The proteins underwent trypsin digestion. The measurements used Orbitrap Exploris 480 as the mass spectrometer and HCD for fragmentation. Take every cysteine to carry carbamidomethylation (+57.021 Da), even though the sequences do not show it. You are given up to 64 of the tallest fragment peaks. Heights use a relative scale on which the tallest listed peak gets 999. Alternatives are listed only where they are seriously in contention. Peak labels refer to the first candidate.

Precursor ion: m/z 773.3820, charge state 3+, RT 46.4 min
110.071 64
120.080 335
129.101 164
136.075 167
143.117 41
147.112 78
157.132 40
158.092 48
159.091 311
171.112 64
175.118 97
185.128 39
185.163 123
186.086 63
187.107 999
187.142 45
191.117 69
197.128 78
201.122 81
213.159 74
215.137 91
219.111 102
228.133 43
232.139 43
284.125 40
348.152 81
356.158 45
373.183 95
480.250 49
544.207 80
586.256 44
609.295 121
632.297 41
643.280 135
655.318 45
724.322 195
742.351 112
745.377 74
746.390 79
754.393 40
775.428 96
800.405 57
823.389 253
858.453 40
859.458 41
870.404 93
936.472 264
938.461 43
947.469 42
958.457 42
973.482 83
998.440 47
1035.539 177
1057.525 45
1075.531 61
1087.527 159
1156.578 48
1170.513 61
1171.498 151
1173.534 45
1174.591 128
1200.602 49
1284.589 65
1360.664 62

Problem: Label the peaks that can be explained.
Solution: 175.12 = y1 +R | 232.14 = y2 +G | 480.25 = y4 +FT | 609.30 = y5 +E | 724.32 = y6 +D | 823.39 = y7 +V | 936.47 = y8 +I | 1035.54 = y9 +V | 544.21 = b4 | 643.28 = b5 +V | 742.35 = b6 +V | 870.40 = b7 +Q | 1170.51 = b10 +NGE | 158.09 = y1-NH3 | 110.07 = H immonium | 120.08 = F immonium | 136.08 = Y immonium

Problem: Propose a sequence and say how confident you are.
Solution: DQHYVVQNGEIVIVDEFTGR, probability 99%

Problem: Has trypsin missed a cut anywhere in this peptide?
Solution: No, none.

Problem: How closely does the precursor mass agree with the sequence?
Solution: From the calculated m/z, 773.3852, an error of -4.2 ppm follows.